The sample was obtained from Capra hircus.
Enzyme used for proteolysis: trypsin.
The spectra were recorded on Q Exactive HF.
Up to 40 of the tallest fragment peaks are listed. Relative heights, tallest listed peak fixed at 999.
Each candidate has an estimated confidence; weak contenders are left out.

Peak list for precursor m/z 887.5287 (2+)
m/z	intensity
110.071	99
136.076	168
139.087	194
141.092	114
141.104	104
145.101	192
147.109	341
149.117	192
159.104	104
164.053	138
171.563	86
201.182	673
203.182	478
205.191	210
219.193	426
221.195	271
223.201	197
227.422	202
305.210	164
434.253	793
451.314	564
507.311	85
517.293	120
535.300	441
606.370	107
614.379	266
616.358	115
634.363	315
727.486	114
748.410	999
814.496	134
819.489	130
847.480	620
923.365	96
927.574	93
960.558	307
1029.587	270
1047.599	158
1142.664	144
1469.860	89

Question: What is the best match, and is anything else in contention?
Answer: (+304.21)-ETVNVISLYK(+304.21)
Estimated confidence: almost certain, 99%

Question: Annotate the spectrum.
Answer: imm Y (136.08) | tag ion (305.21) | b1+ (434.25) | y1+ (451.31) | a2+ (507.31) | b2-H2O+ (517.29) | b2+ (535.30) | a3+ (606.37) | y2+ (614.38) | b3-H2O+ (616.36) | b3+ (634.36) | b4+ (748.41) | y4+ (814.50) | a5+ (819.49) | b5+ (847.48) | y5+ (927.57) | b6+ (960.56) | b7-H2O+ (1029.59) | b7+ (1047.60) | b8-H2O+ (1142.66)

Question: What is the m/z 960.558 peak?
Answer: The m/z 960.558 peak is b6+, meaning the first 6 residues (ETVNVI), charge 1+.